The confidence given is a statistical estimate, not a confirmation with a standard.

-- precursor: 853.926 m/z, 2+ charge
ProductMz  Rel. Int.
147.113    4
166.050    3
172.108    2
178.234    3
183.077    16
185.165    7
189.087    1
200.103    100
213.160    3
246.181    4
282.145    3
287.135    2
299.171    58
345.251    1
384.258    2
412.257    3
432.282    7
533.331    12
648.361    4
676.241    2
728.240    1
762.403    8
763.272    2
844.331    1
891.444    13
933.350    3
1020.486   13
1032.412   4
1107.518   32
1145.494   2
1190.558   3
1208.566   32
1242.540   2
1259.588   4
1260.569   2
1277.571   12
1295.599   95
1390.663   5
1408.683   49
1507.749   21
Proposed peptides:
1. AQVISTSEENDTSVVK, almost certain, 99%
Modified residues: none
Formula: C70H119N19O30
Matched intensity: 92%
Backbone bonds with an ion: 14 of 15
Observed mass: 1705.837 Da
Order taken from the database: A1-Q2
What each peak is: {"y1": 147.11, "y2": 246.18, "y3": 345.25, "y4": 432.28, "y5": 533.33, "y6": 648.36, "y7": 762.40, "y8": 891.44, "y9": 1020.49, "y10": 1107.52, "y11": 1208.57, "y12": 1295.60, "y13": 1408.68, "y14": 1507.75, "b2": 200.10, "b3": 299.17, "b4": 412.26, "y11-H2O": 1190.56, "y13-H2O": 1390.66, "b2-NH3": 183.08, "b3-NH3": 282.15, "a2": 172.11, "a4": 384.26, "int. VI-CO": 185.17, "int. ST": 189.09, "int. VI": 213.16}

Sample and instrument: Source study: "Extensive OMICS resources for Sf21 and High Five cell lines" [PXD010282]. Species listed for the study: Spodoptera frugiperda and Trichoplusia ni. The sample: strain: High Five; material: cells; extract: tryptic peptides, high pH reversed-phase prefractionated; method: MaxQuant Andromeda peak list, HCD FTMS. The peptides result from digestion with trypsin. These are deconvoluted peaks, so an ion of higher charge, the precursor included, can appear at its 1+ m/z.